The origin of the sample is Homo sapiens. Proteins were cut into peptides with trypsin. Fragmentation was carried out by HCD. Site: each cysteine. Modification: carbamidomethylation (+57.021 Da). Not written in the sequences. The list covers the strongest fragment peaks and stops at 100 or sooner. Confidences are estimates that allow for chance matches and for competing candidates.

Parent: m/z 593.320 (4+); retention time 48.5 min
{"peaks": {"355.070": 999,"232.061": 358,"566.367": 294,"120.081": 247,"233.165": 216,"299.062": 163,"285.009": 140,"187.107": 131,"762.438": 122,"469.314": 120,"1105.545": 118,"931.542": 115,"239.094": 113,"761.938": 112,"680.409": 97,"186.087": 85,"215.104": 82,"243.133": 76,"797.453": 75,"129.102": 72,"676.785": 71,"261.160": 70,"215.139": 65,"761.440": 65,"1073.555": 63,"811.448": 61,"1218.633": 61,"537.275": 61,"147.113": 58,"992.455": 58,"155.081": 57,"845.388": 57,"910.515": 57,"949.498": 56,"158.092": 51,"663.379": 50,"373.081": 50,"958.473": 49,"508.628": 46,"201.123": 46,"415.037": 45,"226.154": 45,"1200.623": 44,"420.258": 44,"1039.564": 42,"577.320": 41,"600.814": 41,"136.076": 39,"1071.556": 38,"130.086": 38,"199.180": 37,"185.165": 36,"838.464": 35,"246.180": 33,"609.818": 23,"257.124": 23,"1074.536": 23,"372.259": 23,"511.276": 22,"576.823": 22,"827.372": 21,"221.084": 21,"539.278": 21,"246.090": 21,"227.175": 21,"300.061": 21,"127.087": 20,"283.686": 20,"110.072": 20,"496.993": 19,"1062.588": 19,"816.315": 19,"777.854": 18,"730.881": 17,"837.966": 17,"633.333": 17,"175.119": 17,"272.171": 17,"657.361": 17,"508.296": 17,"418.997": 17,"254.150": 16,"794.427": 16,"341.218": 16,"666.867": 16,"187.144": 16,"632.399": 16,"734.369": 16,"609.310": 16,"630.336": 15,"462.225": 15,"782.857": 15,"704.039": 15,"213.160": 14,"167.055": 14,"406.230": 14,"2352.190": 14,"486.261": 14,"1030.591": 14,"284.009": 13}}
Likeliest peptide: FLETEKDELILEVMNPPPKK
Chance of being right: 99%
Alternative assignments: nothing close
Calculated monoisotopic mass: 2369.2552 Da
Matched intensity: 32%
Bonds covered: 12 of 19
Taxon: Homo sapiens
Neutral mass: 2369.251 Da
Marked peaks:
147.113,y1
372.259,y3
469.314,y4
566.367,y5
283.686,y5^2+
680.409,y6
811.448,y7
406.230,y7^2+
910.515,y8
1039.564,y9
576.823,y10^2+
704.039,y18^3+
261.160,b2
992.455,b8
1105.545,b9
1218.633,b10
609.818,b10^2+
730.881,b12^2+
129.102,y1-18
130.086,y1-17
663.379,y6-17
794.427,y7-17
511.276,y9-18^2+
845.388,b7-18
1200.623,b10-18
600.814,b10-18^2+
657.361,b11-18^2+
233.165,a2
420.258,PPPK internal
120.081,Imm-F